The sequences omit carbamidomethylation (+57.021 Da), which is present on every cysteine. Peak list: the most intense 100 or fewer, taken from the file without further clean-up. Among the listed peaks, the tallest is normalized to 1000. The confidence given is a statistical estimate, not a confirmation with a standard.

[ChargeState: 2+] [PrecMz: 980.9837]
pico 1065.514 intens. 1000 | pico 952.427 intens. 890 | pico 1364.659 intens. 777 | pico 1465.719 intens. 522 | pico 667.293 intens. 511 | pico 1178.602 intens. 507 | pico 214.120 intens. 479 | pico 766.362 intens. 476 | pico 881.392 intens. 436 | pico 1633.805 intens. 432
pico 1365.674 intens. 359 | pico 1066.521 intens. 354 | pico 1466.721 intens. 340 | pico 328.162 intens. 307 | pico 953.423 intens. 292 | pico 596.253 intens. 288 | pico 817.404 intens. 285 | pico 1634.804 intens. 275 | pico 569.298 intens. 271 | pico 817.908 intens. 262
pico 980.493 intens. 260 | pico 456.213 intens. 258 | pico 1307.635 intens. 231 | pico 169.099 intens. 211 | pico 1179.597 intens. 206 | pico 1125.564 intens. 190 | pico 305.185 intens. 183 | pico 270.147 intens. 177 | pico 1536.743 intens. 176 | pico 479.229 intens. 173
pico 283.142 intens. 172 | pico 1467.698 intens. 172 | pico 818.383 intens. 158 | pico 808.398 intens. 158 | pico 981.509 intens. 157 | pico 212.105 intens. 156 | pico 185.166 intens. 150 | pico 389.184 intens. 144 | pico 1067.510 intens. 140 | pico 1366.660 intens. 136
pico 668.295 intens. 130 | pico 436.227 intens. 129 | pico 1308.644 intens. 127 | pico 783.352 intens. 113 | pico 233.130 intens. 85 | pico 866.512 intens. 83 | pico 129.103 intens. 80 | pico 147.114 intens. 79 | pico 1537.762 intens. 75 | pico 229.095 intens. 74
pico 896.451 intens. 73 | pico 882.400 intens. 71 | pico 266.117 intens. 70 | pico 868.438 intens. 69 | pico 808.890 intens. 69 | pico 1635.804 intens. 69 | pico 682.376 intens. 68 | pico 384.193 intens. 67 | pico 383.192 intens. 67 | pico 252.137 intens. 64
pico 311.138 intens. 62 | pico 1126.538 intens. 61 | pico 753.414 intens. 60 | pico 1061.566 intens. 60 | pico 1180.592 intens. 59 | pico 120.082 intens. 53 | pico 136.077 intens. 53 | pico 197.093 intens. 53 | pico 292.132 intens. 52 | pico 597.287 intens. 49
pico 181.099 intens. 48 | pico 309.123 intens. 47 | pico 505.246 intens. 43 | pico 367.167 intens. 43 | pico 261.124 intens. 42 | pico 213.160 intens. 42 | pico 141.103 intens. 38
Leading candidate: VNNPATGEIIADVACMGTK
Confidence: almost certain
Molecular formula: C81H137N23O29S2
Calculated mass: 1959.9394 Da
Mass error: +6.9 ppm
Matched intensity: 81%
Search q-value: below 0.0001
Neutral mass: 1959.953 Da
Residues whose order the peaks leave open: V1-N2, G17-T18
Marked peaks: y1+ +K (147.11), y3+ +GT (305.19), y4+ +M (436.23), y5+ +C (596.25), y6+ +A (667.29), y7+ +V (766.36), y8+ +D (881.39), y9+ +A (952.43), y10+ +I (1065.51), y11+ +I (1178.60), y12+ +E (1307.64), y13+ +G (1364.66), y14+ +T (1465.72), y15+ +A (1536.74), y16+ +P (1633.81), y16++ (817.40), b2+ +VN (214.12), b3+ +N (328.16), b9+ (896.45), y1-H2O+ (129.10), y16-H2O++ (808.40), b2-NH3+ (197.09), b3-NH3+ (311.14), b5-NH3+ (479.23), internal PA-CO (141.10), internal PA (169.10), internal NP (212.11), internal NN (229.10), internal PAT-H2O (252.14), internal PAT (270.15), internal NPA (283.14), internal PATGE (456.21), internal PATGEI (569.30), y6+ iso1 (668.30), y16++ iso1 (817.91), y8+ iso1 (882.40), y9+ iso1 (953.42), y10+ iso1 (1066.52), y11+ iso1 (1179.60), y11+ iso2 (1180.59), y12+ iso1 (1308.64), y13+ iso1 (1365.67), y14+ iso1 (1466.72), y16+ iso1 (1634.80), y16+ iso2 (1635.80)

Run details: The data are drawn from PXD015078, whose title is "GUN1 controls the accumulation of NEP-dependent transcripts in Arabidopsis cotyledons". The origin of the sample is Arabidopsis thaliana. Recorded for this sample: strain: Col-0; genotype: wild type; material: seedlings (cotyledons); treatment: lincomycin; time: 6 days after sowing; extract: soluble protein fraction. Cleaved with trypsin. The data come from Q Exactive.